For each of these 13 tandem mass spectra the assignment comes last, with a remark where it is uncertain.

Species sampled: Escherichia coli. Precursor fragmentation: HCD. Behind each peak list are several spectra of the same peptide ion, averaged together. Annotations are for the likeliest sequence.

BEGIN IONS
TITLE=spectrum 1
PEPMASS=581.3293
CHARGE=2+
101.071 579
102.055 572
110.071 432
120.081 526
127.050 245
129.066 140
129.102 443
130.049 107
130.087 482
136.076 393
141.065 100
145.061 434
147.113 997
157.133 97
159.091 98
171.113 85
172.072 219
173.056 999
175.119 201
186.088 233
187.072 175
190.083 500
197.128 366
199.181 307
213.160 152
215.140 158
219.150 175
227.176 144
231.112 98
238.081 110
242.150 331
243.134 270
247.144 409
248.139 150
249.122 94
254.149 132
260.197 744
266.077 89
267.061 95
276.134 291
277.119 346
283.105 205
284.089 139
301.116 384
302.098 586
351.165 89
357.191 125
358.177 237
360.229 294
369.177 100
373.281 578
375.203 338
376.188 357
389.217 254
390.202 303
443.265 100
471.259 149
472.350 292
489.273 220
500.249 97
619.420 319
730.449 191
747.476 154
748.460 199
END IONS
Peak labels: imm. Q (101.071); imm. F (120.081); y1-H2O+ (129.102); y1-NH3+ (130.087); a2+ (145.061); y1+ (147.113); b2+ (173.056); y2+ (260.197); b3-H2O+ (284.089); b3+ (302.098); int FVL (360.229); y3+ (373.281); int QFV (375.203); int IQF (389.217); y4+ (472.350); y5+ (619.420); y6-NH3+ (730.449); y6+ (747.476)
Candidate: DGQ[Deamidated]IQFVLLK
Certainty: 50%
Could also be: DGQIQ[Deamidated]FVLLK, probability 45%
Localization is not certain.
From protein: D-galactose/methyl-galactoside binding periplasmic protein MglB (mglB, P0AEE5)

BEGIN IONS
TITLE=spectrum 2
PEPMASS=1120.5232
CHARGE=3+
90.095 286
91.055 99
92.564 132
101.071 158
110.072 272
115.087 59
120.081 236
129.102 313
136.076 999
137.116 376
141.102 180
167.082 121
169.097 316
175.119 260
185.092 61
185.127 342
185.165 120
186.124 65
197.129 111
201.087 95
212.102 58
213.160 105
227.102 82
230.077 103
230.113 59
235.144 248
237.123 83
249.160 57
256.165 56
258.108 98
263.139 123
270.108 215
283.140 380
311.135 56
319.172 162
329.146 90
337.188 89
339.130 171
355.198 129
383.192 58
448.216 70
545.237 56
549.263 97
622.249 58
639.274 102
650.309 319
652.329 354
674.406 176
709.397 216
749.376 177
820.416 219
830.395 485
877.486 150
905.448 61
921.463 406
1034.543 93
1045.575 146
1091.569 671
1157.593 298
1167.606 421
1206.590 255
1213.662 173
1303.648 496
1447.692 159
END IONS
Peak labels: imm. F (120.081); imm. Y (136.076); int PA-CO (141.102); int SP-H2O (167.082); int PA (169.097); y1+ (175.119); int SP (185.092); int GK (186.124); int DN (230.077); a2+ (235.144); b2+ (263.139); int PN[Deamidated]G (270.108); y3+ (319.172); int VDN (329.146); int PN[Deamidated]GI (383.192); y4+ (448.216); y5+ (549.263); b5-NH3+ (622.249); b5+ (639.274); y6+ (650.309); y13++ (652.329); y7+ (749.376); y8+ (820.416); y17++ (830.395); b8-H2O+ (905.448); y9+ (921.463); y10+ (1034.543); y11+ (1091.569); y12+ (1206.590); y13+ (1303.648); y15+ (1447.692)
Candidate: YVDNFGKVTETYPAN[Deamidated]PN[Deamidated]GSPN[Deamidated]GITAVTTESGR
Certainty: 95%
From protein: Phosphoribosylformylglycinamidine synthase (purL, P15254); Residues the ladder does not order: Y1-V2, D3-F5, G6-N15, P16-N17, G18-S19, S30-G31

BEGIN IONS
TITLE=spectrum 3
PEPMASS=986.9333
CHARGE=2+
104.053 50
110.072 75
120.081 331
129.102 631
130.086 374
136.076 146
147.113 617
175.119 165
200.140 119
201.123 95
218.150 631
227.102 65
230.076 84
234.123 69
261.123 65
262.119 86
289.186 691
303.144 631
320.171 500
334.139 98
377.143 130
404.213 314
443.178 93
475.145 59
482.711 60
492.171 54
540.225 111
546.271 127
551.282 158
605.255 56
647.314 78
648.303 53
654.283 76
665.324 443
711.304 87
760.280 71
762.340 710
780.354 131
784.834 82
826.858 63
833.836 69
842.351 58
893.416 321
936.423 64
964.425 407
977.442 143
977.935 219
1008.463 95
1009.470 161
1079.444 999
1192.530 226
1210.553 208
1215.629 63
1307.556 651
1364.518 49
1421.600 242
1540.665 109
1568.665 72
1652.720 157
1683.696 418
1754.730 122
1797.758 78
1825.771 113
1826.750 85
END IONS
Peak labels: imm. M (104.053); imm. F (120.081); y1-H2O+ (129.102); y1-NH3+ (130.086); imm. Y (136.076); y1+ (147.113); y2-H2O+ (200.140); y2-NH3+ (201.123); y2+ (218.150); int PE (227.102); y3+ (289.186); b2-NH3+ (303.144); b2+ (320.171); int FDA (334.139); y4+ (404.213); int PETD (443.178); b8++ (482.711); b9++ (540.225); b4+ (546.271); y5+ (551.282); b5+ (647.314); y6-H2O+ (648.303); b11++ (654.283); b6+ (762.340); b14-H2O++ (833.836); a8+ (936.423); b8+ (964.425); precursor-H2O++ (977.935); b9+ (1079.444); b10+ (1192.530); b11+ (1307.556); b16+ (1826.750)
Candidate: YRPETDMADLDN[Deamidated]FDAAK
Certainty: 99%
From protein: Lysine--tRNA ligase, heat inducible (lysU, P0A8N5); Residues the ladder does not order: Y1-R2, P3-E4, M7-A8

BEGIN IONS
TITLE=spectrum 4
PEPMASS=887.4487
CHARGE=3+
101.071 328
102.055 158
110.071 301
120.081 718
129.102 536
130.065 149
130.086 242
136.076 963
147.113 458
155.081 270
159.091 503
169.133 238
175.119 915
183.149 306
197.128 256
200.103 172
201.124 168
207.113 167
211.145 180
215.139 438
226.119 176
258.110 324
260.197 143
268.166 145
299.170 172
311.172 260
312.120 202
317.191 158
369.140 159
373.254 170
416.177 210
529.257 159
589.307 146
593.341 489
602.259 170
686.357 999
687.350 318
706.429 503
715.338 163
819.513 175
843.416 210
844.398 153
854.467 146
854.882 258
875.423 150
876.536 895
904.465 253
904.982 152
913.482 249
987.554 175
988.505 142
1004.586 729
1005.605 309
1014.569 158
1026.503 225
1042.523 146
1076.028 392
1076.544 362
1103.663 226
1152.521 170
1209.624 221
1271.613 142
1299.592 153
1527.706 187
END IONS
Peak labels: imm. Q (101.071); imm. E (102.055); imm. Y (136.076); imm. W (159.091); y1+ (175.119); int QGI (299.170); y3+ (373.254); int SAQE (416.177); y5+ (593.341); b5+ (602.259); a6+ (687.350); y6+ (706.429); b6+ (715.338); y7+ (819.513); b7+ (843.416); y8+ (876.536); y9-NH3+ (987.554); y9+ (1004.586); y9+ M+1 (1005.605); y10+ (1103.663)
Candidate: WSAQEIQQELDNN[Deamidated]VQGILGYVVR
Certainty: 45%
Could also be: WSAQEIQQELDN[Deamidated]NVQGILGYVVR, probability 45%
Localization is not certain.
From protein: Malate synthase G (glcB, P37330)

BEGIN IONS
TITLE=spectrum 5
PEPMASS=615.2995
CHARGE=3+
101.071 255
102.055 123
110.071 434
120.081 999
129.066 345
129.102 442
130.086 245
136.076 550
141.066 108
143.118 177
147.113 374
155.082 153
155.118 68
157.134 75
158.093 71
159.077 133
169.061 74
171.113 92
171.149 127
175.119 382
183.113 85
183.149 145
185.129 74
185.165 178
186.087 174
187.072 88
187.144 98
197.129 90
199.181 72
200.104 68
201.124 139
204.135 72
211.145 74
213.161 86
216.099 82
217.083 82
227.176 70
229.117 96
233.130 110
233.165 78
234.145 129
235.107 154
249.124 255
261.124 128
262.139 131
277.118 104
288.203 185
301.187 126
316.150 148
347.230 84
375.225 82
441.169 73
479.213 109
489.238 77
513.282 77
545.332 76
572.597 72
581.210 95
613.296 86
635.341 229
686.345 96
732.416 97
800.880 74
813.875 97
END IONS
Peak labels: a2+ (101.071); b2+ (129.066); y1-H2O+ (129.102); y1-NH3+ (130.086); imm. Y (136.076); y1+ (147.113); int GAG (186.087); b3+ (200.104); y2+ (262.139); y3+ (375.225); int PYLD (489.238); y5+ (635.341); y12++ (686.345)
Candidate: AGAGTDAAIDSLKPYLDK + a potassium ion in place of a proton (+37.956 Da) (site open)
Certainty: 70%
Could also be: AGAGTDAAIDSIKPYLDK + a potassium ion in place of a proton (+37.956 Da) (site open), probability 20%

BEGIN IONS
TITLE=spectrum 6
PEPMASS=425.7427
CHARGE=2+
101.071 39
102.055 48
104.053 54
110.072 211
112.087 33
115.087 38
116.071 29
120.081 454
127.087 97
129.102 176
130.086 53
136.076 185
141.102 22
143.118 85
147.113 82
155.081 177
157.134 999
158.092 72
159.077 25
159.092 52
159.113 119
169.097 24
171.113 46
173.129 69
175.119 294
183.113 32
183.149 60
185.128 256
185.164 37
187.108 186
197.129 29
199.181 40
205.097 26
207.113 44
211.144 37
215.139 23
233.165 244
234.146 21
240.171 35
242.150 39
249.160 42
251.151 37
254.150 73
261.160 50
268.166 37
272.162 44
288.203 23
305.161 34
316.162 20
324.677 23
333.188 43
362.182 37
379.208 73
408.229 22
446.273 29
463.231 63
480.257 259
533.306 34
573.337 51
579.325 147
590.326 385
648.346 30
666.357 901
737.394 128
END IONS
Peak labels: imm. R-NH3 (112.087); imm. F (120.081); a2+ (157.134); y1-NH3+ (158.092); int TG (159.077); int SV-CO (159.113); int SV-H2O (169.097); y1+ (175.119); b2+ (185.128); int SV (187.108); int GF (205.097); b3-H2O+ (254.150); b3+ (272.162); y2-NH3+ (305.161); y6-H2O++ (324.677); y3-NH3+ (362.182); y3+ (379.208); y4-NH3+ (463.231); y4+ (480.257); y5+ (579.325); y6-H2O+ (648.346); y6+ (666.357)
Candidate: AISVTGFR
Certainty: 99%
From protein: Uncharacterized serine protease YdgD (ydgD, P76176); Residues the ladder does not order: A1-I2, G6-F7

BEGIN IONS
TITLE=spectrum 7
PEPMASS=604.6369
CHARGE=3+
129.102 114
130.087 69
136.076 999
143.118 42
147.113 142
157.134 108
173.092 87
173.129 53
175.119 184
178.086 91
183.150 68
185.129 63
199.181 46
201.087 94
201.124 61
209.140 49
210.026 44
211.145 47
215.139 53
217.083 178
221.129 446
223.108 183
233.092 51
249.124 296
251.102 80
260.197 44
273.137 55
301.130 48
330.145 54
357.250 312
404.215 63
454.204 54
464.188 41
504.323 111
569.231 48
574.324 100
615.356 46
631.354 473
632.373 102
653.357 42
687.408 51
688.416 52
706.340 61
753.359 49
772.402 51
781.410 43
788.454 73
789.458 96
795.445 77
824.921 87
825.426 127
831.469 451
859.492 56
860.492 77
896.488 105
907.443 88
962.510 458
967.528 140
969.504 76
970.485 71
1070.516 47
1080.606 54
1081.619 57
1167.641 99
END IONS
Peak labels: y1-H2O+ (129.102); y1-NH3+ (130.087); imm. Y (136.076); y1+ (147.113); a2+ (223.108); b2-H2O+ (233.092); b2+ (251.102); y2+ (260.197); y3+ (357.250); y4+ (504.323); y5-NH3+ (615.356); y5+ (632.373); y14-H2O++ (772.402); y14++ (781.410); y6+ (795.445); y15++ (824.921); y15++ M+1 (825.426); y7+ (896.488); y8+ (967.528); y9+ (1080.606); y9+ M+1 (1081.619); y10+ (1167.641)
Candidate: YSEAGHSIATYQFPLK
Certainty: 99%
Residues the ladder does not order: E3-H6

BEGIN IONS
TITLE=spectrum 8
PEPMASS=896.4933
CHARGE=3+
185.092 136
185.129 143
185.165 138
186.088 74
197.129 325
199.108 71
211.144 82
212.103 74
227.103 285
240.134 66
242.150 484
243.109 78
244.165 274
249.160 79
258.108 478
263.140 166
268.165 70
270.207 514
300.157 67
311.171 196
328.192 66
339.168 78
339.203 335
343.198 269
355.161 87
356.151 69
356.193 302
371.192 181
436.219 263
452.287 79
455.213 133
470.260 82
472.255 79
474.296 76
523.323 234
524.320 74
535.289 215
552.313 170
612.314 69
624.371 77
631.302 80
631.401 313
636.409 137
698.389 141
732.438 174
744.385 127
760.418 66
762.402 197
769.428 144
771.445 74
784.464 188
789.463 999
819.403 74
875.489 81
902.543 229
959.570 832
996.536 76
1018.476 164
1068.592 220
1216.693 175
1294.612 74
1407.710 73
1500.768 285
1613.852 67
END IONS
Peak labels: a2+ (249.160); int EAG (258.108); int VEA (300.157); int PEAG (355.161); b6-H2O+ (631.302); y5+ (631.401); y6+ (732.438); b7-H2O+ (744.385); b7+ (762.402); y7-H2O+ (771.445); y7+ (789.463); b8+ (875.489); y8+ (902.543); y9+ (959.570); y12+ (1216.693)
Candidate: YLDGLSIIVEAPEAGSLGIGTPVLFR
Certainty: 90%
From protein: Lipophilic envelope-spanning tunnel protein B (letB, P76272); Residues the ladder does not order: Y1-I7, V9-A14, G15-L17, P22-R26

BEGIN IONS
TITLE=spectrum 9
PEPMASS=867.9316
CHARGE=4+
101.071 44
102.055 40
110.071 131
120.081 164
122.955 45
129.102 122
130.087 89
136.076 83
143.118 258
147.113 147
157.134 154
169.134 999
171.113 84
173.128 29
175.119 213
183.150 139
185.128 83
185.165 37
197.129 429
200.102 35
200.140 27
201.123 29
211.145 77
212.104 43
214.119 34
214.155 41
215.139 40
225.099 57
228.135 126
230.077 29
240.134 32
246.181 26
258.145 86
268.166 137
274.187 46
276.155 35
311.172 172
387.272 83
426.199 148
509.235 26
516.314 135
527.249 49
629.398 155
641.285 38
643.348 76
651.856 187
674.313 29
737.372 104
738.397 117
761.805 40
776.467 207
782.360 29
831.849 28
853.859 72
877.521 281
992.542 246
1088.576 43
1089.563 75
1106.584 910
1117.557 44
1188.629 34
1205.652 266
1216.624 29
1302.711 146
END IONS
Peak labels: imm. Q (101.071); imm. E (102.055); imm. H (110.071); imm. F (120.081); imm. Y (136.076); int GL-CO (143.118); a2+ (157.134); int PV-CO (169.134); int GL (171.113); y1+ (175.119); int LP-CO (183.150); b2+ (185.128); int PV (197.129); int LP (211.145); int VN (214.119); int ND (230.077); int GLP (268.166); y2+ (274.187); int PVN (311.172); y3+ (387.272); int PVND (426.199); y4+ (516.314); int PVNDT (527.249); y5+ (629.398); y11-NH3++ (643.348); y11++ (651.856); int PVNDTF (674.313); y6+ (776.467); y7+ (877.521); y8+ (992.542); y9-H2O+ (1088.576); y9-NH3+ (1089.563); y9+ (1106.584); y10-NH3+ (1188.629); y10+ (1205.652); y11+ (1302.711)
Candidate: ALQHFEAFC[Carbamidomethyl]SVNGPQFYGLPVNDTFIELVR
Certainty: 90%
From protein: Dihydroorotase (pyrC, P05020); Residues the ladder does not order: A1-L2, Q3-L19

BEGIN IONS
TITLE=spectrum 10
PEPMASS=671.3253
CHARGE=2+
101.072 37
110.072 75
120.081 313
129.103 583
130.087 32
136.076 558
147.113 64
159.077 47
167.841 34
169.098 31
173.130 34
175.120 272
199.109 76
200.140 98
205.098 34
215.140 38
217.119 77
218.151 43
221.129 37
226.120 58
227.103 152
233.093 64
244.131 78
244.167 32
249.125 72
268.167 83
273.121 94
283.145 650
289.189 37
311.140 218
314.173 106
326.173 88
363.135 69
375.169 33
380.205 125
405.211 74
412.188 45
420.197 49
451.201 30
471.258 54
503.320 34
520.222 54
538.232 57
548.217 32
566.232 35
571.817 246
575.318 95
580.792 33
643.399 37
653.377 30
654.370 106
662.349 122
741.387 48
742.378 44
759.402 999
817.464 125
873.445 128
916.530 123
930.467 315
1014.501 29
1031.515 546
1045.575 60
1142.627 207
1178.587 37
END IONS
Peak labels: imm. F (120.081); imm. Y (136.076); int TG (159.077); y1+ (175.120); int LT (215.140); int FT-CO (221.129); int FT (249.125); int TGN (273.121); a2+ (283.145); b2+ (311.140); y7++ (380.205); y3+ (405.211); b3+ (412.188); b4-H2O+ (451.201); b5-NH3+ (566.232); y5+ (575.318); y11-H2O++ (580.792); y6+ (662.349); y7-H2O+ (741.387); y7-NH3+ (742.378); y7+ (759.402); y8+ (873.445); y9+ (930.467); y10+ (1031.515); y11+ (1178.587)
Candidate: YFTGNPSGLTER
Certainty: 99%
Residues the ladder does not order: G8-L9, T10-E11

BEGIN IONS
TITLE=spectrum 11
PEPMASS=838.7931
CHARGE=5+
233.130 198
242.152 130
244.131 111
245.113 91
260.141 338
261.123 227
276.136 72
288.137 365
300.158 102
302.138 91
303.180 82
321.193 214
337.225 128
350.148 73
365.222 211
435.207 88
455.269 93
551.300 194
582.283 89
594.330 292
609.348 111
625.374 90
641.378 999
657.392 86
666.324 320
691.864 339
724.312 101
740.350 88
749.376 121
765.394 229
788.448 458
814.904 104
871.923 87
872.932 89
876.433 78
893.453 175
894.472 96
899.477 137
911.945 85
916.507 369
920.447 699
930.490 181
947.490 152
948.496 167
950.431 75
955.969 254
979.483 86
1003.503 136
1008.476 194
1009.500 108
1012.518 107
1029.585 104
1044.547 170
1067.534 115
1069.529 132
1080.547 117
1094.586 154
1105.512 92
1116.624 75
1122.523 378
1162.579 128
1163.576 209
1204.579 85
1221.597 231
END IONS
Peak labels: y4++ (300.158); y4-NH3+ (582.283); y11++ (691.864); int PYYWN (724.312); y12++ (749.376); y13++ (814.904); y14++ (871.923); y6+ (899.477); y15-NH3++ (911.945); y15++ (920.447); y16++ (955.969); y7-NH3+ (979.483); y17-H2O++ (1003.503); y24+++ (1008.476); y17++ (1012.518); y18++ (1069.529); y8-NH3+ (1080.547); y19++ (1162.579)
Candidate: YTTTNYFEFYLPYYWNIAPNMDATITPHYMHRR
Certainty: 90%
From protein: LPS-assembly protein LptD (lptD, P31554); Residues the ladder does not order: Y1-F9, Y10-Y14, A23-P27, H28-Y29, M30-R33

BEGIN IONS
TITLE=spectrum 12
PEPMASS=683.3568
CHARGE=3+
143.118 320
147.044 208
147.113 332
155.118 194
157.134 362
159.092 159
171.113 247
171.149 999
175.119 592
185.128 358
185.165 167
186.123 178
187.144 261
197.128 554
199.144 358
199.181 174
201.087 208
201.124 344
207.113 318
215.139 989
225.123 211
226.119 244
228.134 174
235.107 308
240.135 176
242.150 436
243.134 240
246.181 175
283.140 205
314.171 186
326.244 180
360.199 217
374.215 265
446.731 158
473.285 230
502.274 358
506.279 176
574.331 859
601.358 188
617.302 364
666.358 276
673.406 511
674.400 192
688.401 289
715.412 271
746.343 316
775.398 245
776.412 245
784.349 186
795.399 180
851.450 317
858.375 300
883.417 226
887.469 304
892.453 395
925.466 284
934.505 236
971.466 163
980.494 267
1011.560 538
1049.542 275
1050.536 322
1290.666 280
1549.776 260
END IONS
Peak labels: a2+ (171.149); y1+ (175.119); b2+ (199.144); b3+ (314.171); y3+ (360.199); y4+ (473.285); y5+ (574.331); y6+ (673.406); y6+ M+1 (674.400); y13++ (775.398); y16++ (925.466); y8+ (934.505); y9+ (1049.542); y9+ M+1 (1050.536); y13+ (1549.776)
Candidate: VVDGKPQFQDNFVTLANR
Certainty: 99%
From protein: Phosphoethanolamine transferase OpgE (opgE, P75785); Residues the ladder does not order: G4-K5, P6-Q9, N11-F12, A16-N17

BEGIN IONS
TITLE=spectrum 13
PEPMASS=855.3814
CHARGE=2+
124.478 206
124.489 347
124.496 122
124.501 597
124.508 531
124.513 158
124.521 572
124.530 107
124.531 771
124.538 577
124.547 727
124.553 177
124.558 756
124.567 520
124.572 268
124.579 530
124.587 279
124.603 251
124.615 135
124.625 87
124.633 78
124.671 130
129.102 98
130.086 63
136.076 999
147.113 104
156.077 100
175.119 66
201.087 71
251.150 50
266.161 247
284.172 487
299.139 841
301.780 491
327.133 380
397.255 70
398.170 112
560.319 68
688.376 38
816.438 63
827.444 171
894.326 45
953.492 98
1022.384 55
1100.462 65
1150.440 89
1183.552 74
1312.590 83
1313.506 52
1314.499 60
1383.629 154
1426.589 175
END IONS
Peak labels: y1-H2O+ (129.102); y1-NH3+ (130.086); imm. Y (136.076); y1+ (147.113); y2-H2O+ (266.161); y2+ (284.172); a2+ (299.139); b2+ (327.133); y3+ (397.255); b3+ (398.170); y4+ (560.319); y5+ (688.376); y6+ (816.438); b7+ (894.326); y7+ (953.492); b8+ (1022.384); b9+ (1150.440); y9+ (1183.552); y10+ (1312.590); b10+ (1313.506); b10+ M+1 (1314.499); y11+ (1383.629); b11+ (1426.589)
Candidate: YYAEDDHQQYLHK
Certainty: 99%
From protein: Peptide methionine sulfoxide reductase MsrA (msrA, P0A744); Residues the ladder does not order: none